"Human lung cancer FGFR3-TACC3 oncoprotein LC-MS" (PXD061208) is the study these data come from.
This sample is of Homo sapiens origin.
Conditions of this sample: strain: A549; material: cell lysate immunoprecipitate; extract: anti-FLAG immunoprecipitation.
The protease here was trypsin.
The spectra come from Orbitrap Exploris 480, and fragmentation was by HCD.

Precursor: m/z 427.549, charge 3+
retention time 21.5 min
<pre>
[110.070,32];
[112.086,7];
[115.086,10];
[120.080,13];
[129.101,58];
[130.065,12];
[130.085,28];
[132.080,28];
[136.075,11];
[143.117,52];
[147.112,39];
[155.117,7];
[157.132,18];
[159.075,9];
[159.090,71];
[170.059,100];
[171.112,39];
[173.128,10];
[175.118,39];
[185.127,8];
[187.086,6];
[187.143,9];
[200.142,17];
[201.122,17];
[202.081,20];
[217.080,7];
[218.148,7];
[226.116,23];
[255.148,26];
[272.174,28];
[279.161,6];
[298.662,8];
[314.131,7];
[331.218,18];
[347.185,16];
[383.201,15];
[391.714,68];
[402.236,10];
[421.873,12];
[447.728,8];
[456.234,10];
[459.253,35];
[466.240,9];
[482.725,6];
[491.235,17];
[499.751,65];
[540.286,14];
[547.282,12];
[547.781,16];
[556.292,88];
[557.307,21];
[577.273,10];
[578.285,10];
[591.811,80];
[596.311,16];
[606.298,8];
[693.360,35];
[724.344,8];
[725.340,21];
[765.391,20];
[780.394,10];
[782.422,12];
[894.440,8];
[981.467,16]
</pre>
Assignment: WLSNSPHGPSAK
How sure: very high, 99%
PTMs: none
Monoisotopic mass: 1279.6309 Da
Intensity explained: 34%
Bonds covered: 10 of 11
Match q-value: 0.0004
Species: Homo sapiens
Residues the ladder does not order: P9-S10
Assignments:
m/z 147.112: y1 +K
m/z 218.148: y2 +A
m/z 402.236: y4 +PS
m/z 459.253: y5 +G
m/z 596.311: y6 +H
m/z 298.662: y6++
m/z 693.360: y7 +P
m/z 347.185: y7++
m/z 780.394: y8 +S
m/z 894.440: y9 +N
m/z 447.728: y9++
m/z 981.467: y10 +S
m/z 491.235: y10++
m/z 547.781: y11++ +L
m/z 129.101: y1-H2O
m/z 130.085: y1-NH3
m/z 201.122: y2-NH3
m/z 482.725: y10-NH3++
m/z 272.174: a2
m/z 421.873: precursor-NH3+++
m/z 110.070: Imm-H
m/z 159.090: Imm-W